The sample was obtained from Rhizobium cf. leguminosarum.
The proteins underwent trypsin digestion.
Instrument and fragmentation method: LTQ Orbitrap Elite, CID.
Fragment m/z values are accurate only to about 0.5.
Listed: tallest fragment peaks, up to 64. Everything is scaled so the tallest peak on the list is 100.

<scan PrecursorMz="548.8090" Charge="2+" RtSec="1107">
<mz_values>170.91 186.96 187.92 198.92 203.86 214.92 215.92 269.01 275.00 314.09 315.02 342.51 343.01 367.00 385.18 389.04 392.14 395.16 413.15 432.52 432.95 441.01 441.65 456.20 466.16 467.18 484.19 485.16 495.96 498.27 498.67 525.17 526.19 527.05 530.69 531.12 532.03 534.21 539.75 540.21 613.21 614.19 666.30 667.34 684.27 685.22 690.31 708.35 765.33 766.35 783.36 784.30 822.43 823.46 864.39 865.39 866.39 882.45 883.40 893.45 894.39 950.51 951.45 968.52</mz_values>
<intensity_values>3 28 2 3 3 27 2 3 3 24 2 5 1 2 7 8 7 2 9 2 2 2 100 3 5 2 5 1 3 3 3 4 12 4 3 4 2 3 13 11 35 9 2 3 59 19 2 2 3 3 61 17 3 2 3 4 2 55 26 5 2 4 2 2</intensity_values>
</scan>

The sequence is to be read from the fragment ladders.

For precursor m/z 548.8090 and charge 2+: neutral mass 1095.603 Da.

Series: y; read from: C-terminus; start: water plus a proton (19.018):
y? 275.00: +255.98 = tentatively K/Q + K/Q
y? 389.04: +114.04 = N
y? 526.19: +137.15 = H
y? 613.21: +87.02 = S
y? 684.27: +71.06 = A
y? 783.36: +99.09 = V
y? 882.45: +99.09 = V
From the final y ion to the whole peptide (MH+): 214.16 = maybe D + V, or L/I + T; order not shown

The b-ion series, read from the N-terminus, with a start of 1.007 (one proton):
b2 214.92: +213.91 = maybe D + V, or L/I + T; order not shown
b3 314.09: +99.17 = V
b4 413.15: +99.06 = V
b5 484.19: +71.04 = A
b7 708.35: +224.16 = maybe H + S; order not shown
b8 822.43: +114.08 = N
b9 893.45: +71.02 = A
b10 950.51: +57.06 = G
From the end of the b ladder to the whole peptide (MH+, less water): 128.09 = K/Q

So far the sequence reads [213.91 Da]VVASHNAG(K/Q), with masses in place of the unread parts.

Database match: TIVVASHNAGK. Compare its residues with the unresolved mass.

The gap of 213.91 is TI, calculated 214.132.
Total: 1095.604 Da calculated, 1095.603 Da from the precursor.

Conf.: confident, 99%
Fragment annotation: 441.65 -> y9++, 783.36 -> y8+, 684.27 -> y7+, 882.45 -> y9+, 613.21 -> y6+, 186.96 -> a2+ or y2-NH3+, 214.92 -> b2+, 883.40 -> y9+ isotope, 314.09 -> b3+, 685.22 -> y7+ isotope, 784.30 -> y8+ isotope, 539.75 -> precursor-H2O++, 526.19 -> y5+, 614.19 -> y6+ isotope, 413.15 -> b4+, 389.04 -> y4+, 385.18 -> a4+, 392.14 -> y8++, 893.45 -> b9+, 484.19 -> b5+, 466.16 -> b5-H2O+, 950.51 -> b10+, 527.05 -> y5+ isotope, 498.27 -> y10++, 822.43 -> b8+, 275.00 -> y3+, 766.35 -> y8-NH3+, 864.39 -> y9-H2O+, 456.20 -> a5+, 765.33 -> y8-H2O+, 395.16 -> b4-H2O+, 708.35 -> b7+, 666.30 -> y7-H2O+, 690.31 -> b7-H2O+, 951.45 -> b10+ isotope, 823.46 -> b8+ isotope, 894.39 -> b9+ isotope, 467.18 -> b5-H2O+ isotope, 485.16 -> b5+ isotope